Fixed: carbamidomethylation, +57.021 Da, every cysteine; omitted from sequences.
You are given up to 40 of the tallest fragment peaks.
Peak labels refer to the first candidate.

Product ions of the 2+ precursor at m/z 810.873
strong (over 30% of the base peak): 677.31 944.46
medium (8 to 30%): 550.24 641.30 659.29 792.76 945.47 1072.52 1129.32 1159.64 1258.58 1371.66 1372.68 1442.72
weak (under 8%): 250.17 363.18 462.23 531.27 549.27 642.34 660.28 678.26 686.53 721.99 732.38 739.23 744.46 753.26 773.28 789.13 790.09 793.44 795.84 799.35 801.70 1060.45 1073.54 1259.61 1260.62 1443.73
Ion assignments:
250.17  y2
363.18  y3
462.23  y4
732.38  y7
944.46  y9
1072.52  y10
549.27  b5
677.31  b6
1060.45  b10
1159.64  b11
1258.58  b12
1371.66  b13
1442.72  b14
531.27  b5-H2O
659.29  b6-H2O
678.26  b6 M+1
945.47  y9 M+1
1073.54  y10 M+1
1259.61  b12 M+1
1372.68  b13 M+1
1443.73  b14 M+1
Interpretation: SLCSTQPDGNVVIAC
Confidence: 99%
Chemical formula: C65H109N19O25S2
Calculated mass: 1619.7283 Da
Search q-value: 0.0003
Source protein: Immunoglobulin heavy constant alpha 1 (IGHA1, P01876)

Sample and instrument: Sample organism: Homo sapiens. Conditions of this sample: method: Orbitrap Fusion Lumos, chymotrypsin digest, CID. Peptides were generated by digestion with chymotrypsin. The technique used to fragment the peptides was CID. Fragment tolerance: 0.5 m/z.